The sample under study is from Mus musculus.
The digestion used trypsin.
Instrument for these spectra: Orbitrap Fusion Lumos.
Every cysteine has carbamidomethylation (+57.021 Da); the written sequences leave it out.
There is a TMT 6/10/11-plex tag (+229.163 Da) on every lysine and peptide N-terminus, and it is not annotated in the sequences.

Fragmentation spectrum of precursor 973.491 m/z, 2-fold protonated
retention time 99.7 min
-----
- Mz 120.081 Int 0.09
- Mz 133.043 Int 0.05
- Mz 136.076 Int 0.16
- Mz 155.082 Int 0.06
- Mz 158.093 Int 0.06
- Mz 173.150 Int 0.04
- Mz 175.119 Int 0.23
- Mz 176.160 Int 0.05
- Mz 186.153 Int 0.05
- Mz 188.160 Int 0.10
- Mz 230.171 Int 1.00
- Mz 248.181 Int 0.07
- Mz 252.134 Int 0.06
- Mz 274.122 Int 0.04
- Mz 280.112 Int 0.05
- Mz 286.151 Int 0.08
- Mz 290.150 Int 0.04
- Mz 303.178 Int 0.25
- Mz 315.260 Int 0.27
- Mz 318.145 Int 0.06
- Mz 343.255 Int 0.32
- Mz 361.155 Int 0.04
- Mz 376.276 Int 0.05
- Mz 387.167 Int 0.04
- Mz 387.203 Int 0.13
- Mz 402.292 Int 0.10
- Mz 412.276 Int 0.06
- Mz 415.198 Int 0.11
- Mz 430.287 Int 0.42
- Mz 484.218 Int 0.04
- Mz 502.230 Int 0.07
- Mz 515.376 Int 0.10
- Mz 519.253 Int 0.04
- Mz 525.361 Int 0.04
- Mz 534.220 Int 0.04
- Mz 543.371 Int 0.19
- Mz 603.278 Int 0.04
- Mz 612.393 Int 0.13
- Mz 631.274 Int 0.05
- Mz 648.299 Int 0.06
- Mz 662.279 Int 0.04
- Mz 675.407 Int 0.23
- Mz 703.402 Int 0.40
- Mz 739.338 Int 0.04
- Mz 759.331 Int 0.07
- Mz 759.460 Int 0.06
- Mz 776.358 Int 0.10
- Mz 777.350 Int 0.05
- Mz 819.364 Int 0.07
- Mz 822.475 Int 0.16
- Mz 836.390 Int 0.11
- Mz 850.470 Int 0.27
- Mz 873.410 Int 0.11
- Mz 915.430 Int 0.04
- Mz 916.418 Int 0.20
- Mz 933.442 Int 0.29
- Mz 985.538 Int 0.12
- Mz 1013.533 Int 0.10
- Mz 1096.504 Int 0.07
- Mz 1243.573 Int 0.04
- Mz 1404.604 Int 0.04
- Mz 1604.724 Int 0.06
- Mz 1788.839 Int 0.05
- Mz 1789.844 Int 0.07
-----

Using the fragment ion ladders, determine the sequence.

Precursor (2+) at m/z 973.491: neutral mass 1944.967 Da.

y series, reading in from the C-terminus, initial value water plus a proton (19.018):
y1 175.119: +156.101 = R
y2 303.178: +128.059 = Q
y4 519.253: +216.075 = a mass that would fit D + T, or E + S
y6 739.338: +220.085 = a mass that would fit G + Y
y7 836.390: +97.052 = P
y8 933.442: +97.052 = P
y9 1096.504: +163.062 = Y
y10 1243.573: +147.069 = F
What is left from the last y ion to MH+: 702.40 = a gap (residues unknown)

b series from the N-terminal end, starting value H+ (1.007):
b1 343.255: +342.248 = L/I with the terminal +229.16
b2 430.287: +87.032 = S
b3 543.371: +113.084 = L/I
b4 703.402: +160.031 = C(+57.02)
b5 850.470: +147.068 = F
b6 1013.533: +163.063 = Y

Combined: LSLCFYPP{220.085}{216.075}QR. These steps give only the mass of each gap. L is written for L/I.

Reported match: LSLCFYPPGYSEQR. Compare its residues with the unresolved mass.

220.085 = GY (calculated 220.085)
216.075 = SE (calculated 216.075)
The peptide's calculated mass is 1944.961 Da.

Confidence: 99%
Ions assigned: {"175.119": "y1 +R", "303.178": "y2 +Q", "519.253": "y4 +SE", "739.338": "y6 +GY", "836.390": "y7 +P", "933.442": "y8 +P", "1096.504": "y9 +Y", "1243.573": "y10 +F", "343.255": "b1 +L", "430.287": "b2 +S", "543.371": "b3 +L", "703.402": "b4 +C", "850.470": "b5 +F", "1013.533": "b6 +Y", "158.093": "y1-NH3", "286.151": "y2-NH3", "415.198": "y3-NH3", "502.230": "y4-NH3", "819.364": "y7-NH3", "915.430": "y8-H2O", "916.418": "y8-NH3", "412.276": "b2-H2O", "525.361": "b3-H2O", "315.260": "a1", "402.292": "a2", "515.376": "a3", "675.407": "a4", "822.475": "a5", "985.538": "a6", "155.082": "internal PG", "252.134": "internal PPG", "274.122": "internal LC", "318.145": "internal PGY", "361.155": "internal SLC", "534.220": "internal PGYSE", "631.274": "internal PPGYSE", "662.279": "internal PGYSEQ", "120.081": "immonium F", "133.043": "immonium C(cam)", "136.076": "immonium Y", "230.171": "intact tag"}